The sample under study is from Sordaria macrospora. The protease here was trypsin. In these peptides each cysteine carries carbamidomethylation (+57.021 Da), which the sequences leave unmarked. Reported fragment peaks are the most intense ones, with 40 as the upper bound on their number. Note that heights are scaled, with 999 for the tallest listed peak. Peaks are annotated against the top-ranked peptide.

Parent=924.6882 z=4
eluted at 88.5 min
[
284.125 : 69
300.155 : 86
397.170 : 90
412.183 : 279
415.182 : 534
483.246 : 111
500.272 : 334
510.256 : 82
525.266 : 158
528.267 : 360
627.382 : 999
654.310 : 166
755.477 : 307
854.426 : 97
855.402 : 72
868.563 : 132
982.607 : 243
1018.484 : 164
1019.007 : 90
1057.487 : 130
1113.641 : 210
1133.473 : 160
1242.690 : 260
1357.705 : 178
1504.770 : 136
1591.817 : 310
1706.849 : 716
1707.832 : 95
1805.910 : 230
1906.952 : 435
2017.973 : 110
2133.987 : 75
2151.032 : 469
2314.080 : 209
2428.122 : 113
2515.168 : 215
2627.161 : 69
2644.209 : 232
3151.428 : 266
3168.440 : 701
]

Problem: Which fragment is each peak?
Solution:
* 284.125 = PEG internal
* 300.155 = b3
* 397.170 = b4-H2O
* 412.183 = PEGQ internal
* 415.182 = b4
* 500.272 = a5
* 510.256 = b5-H2O
* 525.266 = PEGQI internal
* 528.267 = b5
* 627.382 = y5
* 654.310 = PEGQIE internal
* 755.477 = y6
* 868.563 = y7
* 982.607 = y8
* 1113.641 = y9
* 1242.690 = y10
* 1357.705 = y11
* 1504.770 = y12
* 1591.817 = y13
* 1706.849 = y14
* 1805.910 = y15
* 1906.952 = y16
* 2017.973 = y17-H2O
* 2133.987 = y18-NH3
* 2151.032 = y18
* 2314.080 = y19
* 2428.122 = y20
* 2515.168 = y21
* 2627.161 = y22-NH3
* 2644.209 = y22
* 3151.428 = y27-NH3
* 3168.440 = y27

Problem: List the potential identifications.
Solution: GLEDIPEGQIESNYDETVDSFDEMNLKPELLR
How sure: 0.99